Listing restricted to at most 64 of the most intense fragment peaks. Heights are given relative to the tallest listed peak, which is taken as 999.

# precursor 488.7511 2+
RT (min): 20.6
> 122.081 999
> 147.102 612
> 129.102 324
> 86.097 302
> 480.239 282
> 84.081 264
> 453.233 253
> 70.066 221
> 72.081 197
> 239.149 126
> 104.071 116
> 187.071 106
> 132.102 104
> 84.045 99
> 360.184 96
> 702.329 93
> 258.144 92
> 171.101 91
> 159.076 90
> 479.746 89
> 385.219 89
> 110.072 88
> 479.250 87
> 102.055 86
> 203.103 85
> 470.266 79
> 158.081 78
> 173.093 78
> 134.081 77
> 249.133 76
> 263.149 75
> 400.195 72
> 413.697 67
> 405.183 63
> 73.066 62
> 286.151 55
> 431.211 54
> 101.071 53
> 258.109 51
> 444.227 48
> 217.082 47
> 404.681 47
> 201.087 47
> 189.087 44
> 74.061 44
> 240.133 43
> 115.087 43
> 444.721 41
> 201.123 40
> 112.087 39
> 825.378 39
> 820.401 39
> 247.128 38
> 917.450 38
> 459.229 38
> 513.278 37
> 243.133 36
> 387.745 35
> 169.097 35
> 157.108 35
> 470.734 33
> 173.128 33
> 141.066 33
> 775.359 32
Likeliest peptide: RENYRPAA (confidence 99%)
Mods: none
Molecular formula: C41H65N15O13
Calculated mass: 975.4886 Da
Error: -1.0 ppm
Intensity explained: 20%
Cleavages seen: 5 of 7
Organism: Homo sapiens
Neutral mass: 975.488 Da
Assigned peaks: 70.066 immonium P | 84.045 immonium E-H2O | 102.055 immonium E | 112.087 immonium R-NH3 | 240.133 y3-H2O | 258.144 y3 | 286.151 b2 | 360.184 b5²⁺ | 400.195 b3 | 444.227 b7²⁺ | 479.746 prec-H2O²⁺ | 480.239 prec-NH3²⁺ | 702.329 b5-NH3 | 820.401 y7

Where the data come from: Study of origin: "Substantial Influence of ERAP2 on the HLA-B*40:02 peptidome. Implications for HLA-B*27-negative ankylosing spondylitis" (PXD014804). Organism of origin: Homo sapiens. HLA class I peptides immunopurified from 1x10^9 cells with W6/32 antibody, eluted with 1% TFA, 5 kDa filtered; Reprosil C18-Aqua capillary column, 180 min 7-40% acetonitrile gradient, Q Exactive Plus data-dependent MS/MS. Recorded for this sample: strain: HMy2.C1R transfected with HLA-B*40:02; material: B lymphoblastoid cells; extract: HLA class I-bound peptides (W6/32 immunoaffinity, acid elution). Digestion protocol: none (no protease). Precursor fragmentation: HCD.